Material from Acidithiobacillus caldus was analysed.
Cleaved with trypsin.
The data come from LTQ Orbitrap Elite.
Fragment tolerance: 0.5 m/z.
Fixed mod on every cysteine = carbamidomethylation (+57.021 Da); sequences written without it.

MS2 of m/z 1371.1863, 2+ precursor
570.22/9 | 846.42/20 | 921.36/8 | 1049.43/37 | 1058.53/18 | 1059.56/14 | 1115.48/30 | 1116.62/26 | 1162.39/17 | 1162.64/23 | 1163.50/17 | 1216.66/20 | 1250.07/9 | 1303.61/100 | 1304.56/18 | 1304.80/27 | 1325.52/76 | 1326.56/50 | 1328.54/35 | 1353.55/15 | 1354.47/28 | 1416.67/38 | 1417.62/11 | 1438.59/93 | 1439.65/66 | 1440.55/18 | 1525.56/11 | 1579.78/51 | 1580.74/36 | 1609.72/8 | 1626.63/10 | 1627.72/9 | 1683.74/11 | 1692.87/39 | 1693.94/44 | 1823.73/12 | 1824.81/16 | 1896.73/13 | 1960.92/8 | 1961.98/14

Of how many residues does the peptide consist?
It has 24 residues.

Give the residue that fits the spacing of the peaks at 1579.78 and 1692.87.
Taking the difference yields 113.09, in agreement with leucine or isoleucine (L/I), residue mass 113.08.

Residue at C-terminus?
That is lysine (K).

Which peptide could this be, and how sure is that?
GAPTYYQHMLYISTGPDLYVLNPK
Confidence: 0.99

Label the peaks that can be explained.
- y5, 570.22
- y7, 846.42
- b9, 1049.43
- y9, 1058.53
- y9 13C, 1059.56
- y10, 1115.48
- y10 13C, 1116.62
- b10, 1162.64
- b10 13C, 1163.50
- y11, 1216.66
- y12, 1303.61
- y12 13C, 1304.56
- b11, 1325.52
- b11 13C, 1326.56
- y13, 1416.67
- y13 13C, 1417.62
- b12, 1438.59
- b12 13C, 1439.65
- b13, 1525.56
- y14, 1579.78
- y14 13C, 1580.74
- b14-NH3, 1609.72
- b14, 1626.63
- b14 13C, 1627.72
- b15, 1683.74
- y15, 1692.87
- y15 13C, 1693.94
- y17, 1960.92